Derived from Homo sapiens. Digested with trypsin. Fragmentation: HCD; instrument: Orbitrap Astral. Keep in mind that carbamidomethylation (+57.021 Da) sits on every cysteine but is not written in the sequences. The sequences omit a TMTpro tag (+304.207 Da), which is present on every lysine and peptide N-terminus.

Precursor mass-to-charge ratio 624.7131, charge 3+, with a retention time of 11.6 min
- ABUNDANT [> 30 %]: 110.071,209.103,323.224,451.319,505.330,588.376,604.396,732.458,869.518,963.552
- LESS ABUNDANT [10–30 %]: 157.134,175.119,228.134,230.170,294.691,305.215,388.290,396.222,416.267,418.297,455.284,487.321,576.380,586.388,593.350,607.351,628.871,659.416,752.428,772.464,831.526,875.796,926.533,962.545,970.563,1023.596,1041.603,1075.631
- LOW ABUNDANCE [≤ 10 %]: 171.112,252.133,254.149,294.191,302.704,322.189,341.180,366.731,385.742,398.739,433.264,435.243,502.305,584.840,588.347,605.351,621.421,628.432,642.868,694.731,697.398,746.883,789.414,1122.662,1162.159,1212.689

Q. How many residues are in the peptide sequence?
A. Residue count: 15.

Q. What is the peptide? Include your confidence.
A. ISVQVATPALNLSVR
Match confidence: very high

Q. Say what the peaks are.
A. 175.119 [y1] | 588.347 [y5] | 772.464 [y7] | 869.518 [y8] | 970.563 [y9] | 1041.603 [y10] | 418.297 [b1] | 505.330 [b2] | 604.396 [b3] | 732.458 [b4] | 831.526 [b5] | 1023.596 [y10-H2O] | 1122.662 [y11-H2O] | 487.321 [b2-H2O] | 586.388 [b3-H2O] | 341.180 [internal ATPA] | 396.222 [internal PALN] | 305.215 [whole tag]